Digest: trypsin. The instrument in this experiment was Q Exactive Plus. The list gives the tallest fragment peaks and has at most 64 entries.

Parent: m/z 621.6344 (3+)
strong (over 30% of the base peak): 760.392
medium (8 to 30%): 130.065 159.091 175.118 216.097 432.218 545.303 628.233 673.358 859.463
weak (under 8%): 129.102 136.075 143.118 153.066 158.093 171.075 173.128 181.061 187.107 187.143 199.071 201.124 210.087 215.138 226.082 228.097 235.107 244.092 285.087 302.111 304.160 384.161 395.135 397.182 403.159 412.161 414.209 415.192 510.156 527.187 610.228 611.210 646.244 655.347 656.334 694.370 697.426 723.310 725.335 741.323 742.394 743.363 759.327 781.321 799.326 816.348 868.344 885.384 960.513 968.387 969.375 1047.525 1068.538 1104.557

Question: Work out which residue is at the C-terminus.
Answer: R, arginine.

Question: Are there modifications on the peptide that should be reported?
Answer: Negative.

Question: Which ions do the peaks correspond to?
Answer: 175.118: y1, 304.160: y2, 432.218: y3, 545.303: y4, 673.358: y5, 760.392: y6, 859.463: y7, 960.513: y8, 1104.557: y10, 244.092: b2, 646.244: b5, 759.327: b6, 816.348: b7, 158.093: y1-NH3, 414.209: y3-H2O, 415.192: y3-NH3, 655.347: y5-H2O, 656.334: y5-NH3, 743.363: y6-NH3, 226.082: b2-H2O, 412.161: b3-H2O, 527.187: b4-H2O, 628.233: b5-H2O, 741.323: b6-H2O, 799.326: b7-NH3, 216.097: a2, 173.128: int TV-CO, 187.107: int VS, 187.143: int TL-CO, 201.124: int TV, 215.138: int TL, 302.111: int WD, 403.159: int WDT, 159.091: W immonium

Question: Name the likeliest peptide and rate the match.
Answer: ENWDTLGSTVSQLQER - 99%

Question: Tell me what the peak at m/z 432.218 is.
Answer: The identity of the m/z 432.218 peak is y3: the last 3 residues (QER), charge 1+.

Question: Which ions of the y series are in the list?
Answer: y1, y2, y3, y4, y5, y6, y7, y8 and y10.

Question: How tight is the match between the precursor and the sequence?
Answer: Error +0.4 ppm vs. calculated m/z 621.6341.

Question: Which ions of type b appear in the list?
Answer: b2, b5, b6 and b7.